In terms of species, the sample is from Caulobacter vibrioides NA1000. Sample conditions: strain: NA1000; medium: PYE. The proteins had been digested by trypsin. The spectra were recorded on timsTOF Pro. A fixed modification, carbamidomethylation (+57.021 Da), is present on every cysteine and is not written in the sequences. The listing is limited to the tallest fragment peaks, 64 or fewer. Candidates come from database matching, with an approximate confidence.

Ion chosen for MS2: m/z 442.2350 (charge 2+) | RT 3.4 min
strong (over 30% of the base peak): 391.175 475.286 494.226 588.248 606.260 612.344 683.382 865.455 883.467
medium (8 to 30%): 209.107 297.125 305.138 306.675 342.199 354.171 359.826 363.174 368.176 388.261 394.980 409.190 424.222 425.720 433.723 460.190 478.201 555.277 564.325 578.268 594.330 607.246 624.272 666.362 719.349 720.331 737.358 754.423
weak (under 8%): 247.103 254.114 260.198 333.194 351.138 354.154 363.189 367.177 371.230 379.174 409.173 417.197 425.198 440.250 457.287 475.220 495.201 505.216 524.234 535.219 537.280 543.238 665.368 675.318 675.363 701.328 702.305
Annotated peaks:
  260.198 y2
  388.261 y3
  475.286 y4
  612.344 y5
  306.675 y5²⁺
  683.382 y6
  342.199 y6²⁺
  754.423 y7
  409.190 b4
  624.272 b6
  737.358 b7
  371.230 y3-NH3
  594.330 y5-H2O
  665.368 y6-H2O
  666.362 y6-NH3
  333.194 y6-H2O²⁺
  254.114 b3-H2O
  391.175 b4-H2O
  478.201 b5-H2O
  606.260 b6-H2O
  607.246 b6-NH3
  719.349 b7-H2O
  720.331 b7-NH3
  433.723 prec-NH3²⁺
  883.467 prec
Plausible peptides:
1) EAAHSQLK (99%)
Modifications: none
Calculated monoisotopic mass: 882.4559 Da
Precursor mass error: -0.5 ppm
Bond coverage: 7 of 7
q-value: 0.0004
From protein: Amino acid permease (CCNA_01242, A0A0H3C7N3)
Observed mass: 882.455 Da
Residues whose order the peaks leave open: none